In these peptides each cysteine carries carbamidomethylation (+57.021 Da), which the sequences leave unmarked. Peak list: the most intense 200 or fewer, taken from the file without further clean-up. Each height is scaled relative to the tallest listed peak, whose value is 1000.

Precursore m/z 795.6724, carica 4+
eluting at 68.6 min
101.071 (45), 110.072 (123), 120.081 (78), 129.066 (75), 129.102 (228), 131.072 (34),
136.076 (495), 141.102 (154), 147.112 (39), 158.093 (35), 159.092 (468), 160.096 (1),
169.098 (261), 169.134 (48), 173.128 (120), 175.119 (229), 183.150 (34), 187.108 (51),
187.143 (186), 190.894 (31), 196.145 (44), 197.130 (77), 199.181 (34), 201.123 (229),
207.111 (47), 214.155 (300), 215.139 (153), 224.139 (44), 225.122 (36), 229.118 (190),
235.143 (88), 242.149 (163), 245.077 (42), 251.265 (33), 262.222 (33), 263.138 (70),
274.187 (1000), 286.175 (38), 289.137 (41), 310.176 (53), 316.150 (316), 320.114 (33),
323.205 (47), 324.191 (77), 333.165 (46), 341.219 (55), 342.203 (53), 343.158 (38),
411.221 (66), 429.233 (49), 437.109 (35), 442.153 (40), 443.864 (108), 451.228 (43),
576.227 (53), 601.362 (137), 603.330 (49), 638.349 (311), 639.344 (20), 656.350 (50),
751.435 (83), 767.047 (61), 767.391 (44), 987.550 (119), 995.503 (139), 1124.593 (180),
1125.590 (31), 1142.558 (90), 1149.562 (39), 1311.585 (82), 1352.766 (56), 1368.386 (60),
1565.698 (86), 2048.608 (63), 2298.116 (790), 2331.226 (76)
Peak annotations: 175.12 y1, 274.19 y2, 601.36 y5, 987.55 y9, 1124.59 y10, 2298.12 y20, 1149.56 y20 2+, 242.15 b2, 341.22 b3, 656.35 b6, 158.09 y1-NH3, 224.14 b2-H2O, 225.12 b2-NH3, 323.21 b3-H2O, 324.19 b3-NH3, 411.22 b4-NH3, 638.35 b6-H2O, 639.34 b6-NH3, 751.44 b7-H2O, 101.07 a1, 214.16 a2, 141.10 int PA-CO, 169.10 int PA, 173.13 int SL-CO, 187.11 int VS, 187.14 int TI-CO, 201.12 int SL, 215.14 int TI, 229.12 int LD, 245.08 int ED, 316.15 int SLD, 429.23 int SLDL, 576.23 int PAYED, 110.07 imm H, 136.08 imm Y, 1125.59 y10 13C
Proposed sequence: QLVSLDLIPAYEDENKNIHGTIDVLDVR (prob. 0.90)
Modifications: none
Elemental formula: C140H227N37O47
Calculated mass: 3178.6510 Da
Error: +3.0 ppm
Order not fixed by the main ion series: Q1-L2, S4-D6, P9-I18, G20-D23, V24-D26

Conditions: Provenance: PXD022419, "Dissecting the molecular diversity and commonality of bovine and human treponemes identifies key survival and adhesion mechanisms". Digestion: trypsin. Instrument = Q Exactive.